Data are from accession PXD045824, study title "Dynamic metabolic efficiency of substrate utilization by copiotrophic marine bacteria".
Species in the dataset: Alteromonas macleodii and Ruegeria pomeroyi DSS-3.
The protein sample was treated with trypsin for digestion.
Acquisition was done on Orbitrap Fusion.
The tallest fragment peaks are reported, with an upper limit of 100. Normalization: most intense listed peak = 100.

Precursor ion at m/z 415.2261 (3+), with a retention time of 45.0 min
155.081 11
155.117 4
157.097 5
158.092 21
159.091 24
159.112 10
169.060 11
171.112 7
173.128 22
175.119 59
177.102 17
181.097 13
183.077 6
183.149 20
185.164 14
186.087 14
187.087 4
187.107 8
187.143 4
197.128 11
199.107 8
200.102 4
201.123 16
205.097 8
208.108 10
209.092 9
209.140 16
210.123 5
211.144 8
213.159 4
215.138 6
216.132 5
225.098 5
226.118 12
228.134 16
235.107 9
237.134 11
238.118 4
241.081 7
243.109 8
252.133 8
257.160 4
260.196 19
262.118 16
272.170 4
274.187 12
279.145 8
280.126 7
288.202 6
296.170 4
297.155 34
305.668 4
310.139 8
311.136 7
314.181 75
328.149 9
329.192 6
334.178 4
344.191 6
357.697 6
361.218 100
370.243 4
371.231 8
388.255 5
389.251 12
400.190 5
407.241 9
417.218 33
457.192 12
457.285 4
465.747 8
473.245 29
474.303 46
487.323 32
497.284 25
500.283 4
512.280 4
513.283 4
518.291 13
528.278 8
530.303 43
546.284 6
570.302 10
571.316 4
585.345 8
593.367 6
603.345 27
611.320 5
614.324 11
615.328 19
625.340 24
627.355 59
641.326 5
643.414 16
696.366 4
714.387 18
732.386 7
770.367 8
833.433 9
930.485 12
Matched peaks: 361.22 y3, 314.18 b3, 175.12 y1, 474.30 y4, 297.16 b3-NH3, 417.22 y7²⁺, 603.35 y5, 158.09 a2, 186.09 b2, 274.19 y2, 930.49 y8, 457.19 int(PTEE), 169.06 b2-NH3, 833.43 y7, 328.15 int(PTE), 465.75 y8²⁺, 770.37 b7, 310.14 int(PTE-H2O), 732.39 y6, 344.19 y3-NH3, 641.33 b6, 257.16 y2-NH3, 512.28 b5, 296.17 b3-H2O
Candidate peptides:
  NAKPTEEISVR | 0.99
Molecular formula: C52H90N16O19
Calculated mass: 1242.6568 Da
Mass error: -0.3 ppm
Share of listed intensity explained: 39%
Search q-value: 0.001
Protein's organism: Ruegeria pomeroyi
Neutral mass: 1242.656 Da